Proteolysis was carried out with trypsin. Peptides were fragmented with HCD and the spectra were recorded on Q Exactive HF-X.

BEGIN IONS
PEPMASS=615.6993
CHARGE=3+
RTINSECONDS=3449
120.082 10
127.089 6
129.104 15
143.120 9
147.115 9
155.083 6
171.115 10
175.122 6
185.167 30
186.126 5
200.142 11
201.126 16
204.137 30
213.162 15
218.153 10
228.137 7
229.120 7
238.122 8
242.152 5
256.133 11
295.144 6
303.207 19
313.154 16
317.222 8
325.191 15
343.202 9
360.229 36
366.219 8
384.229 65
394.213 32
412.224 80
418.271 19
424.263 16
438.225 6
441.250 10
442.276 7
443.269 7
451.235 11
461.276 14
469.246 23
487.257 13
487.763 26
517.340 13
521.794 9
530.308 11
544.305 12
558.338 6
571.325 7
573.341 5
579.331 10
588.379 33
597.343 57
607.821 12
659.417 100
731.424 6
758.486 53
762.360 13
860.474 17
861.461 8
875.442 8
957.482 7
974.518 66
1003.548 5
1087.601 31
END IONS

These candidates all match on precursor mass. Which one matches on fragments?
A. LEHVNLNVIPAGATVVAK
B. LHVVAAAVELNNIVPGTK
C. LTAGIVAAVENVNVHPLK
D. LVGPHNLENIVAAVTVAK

Answer: D
Count of matched b and y ions: 5 for A, 1 for B, 2 for C and 16 for D.

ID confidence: 99%
Explained peaks: y1 at 147.115, y2 at 218.153, y3 at 317.222, y4 at 418.271, y5 at 517.340, y6 at 588.379, y7 at 659.417, y8 at 758.486, b2 at 213.162, b7 at 731.424, b7²⁺ at 366.219, b8 at 860.474, b9 at 974.518, b9²⁺ at 487.763, b10 at 1087.601, b10²⁺ at 544.305, y1-H2O at 129.104, y2-H2O at 200.142, y2-NH3 at 201.126, b9-NH3 at 957.482, a2 at 185.167, int(GP-CO) at 127.089, int(VA-CO) at 143.120, int(GP) at 155.083, int(VA) at 171.115, int(NL) at 228.137, int(VAA) at 242.152, int(AAVT) at 343.202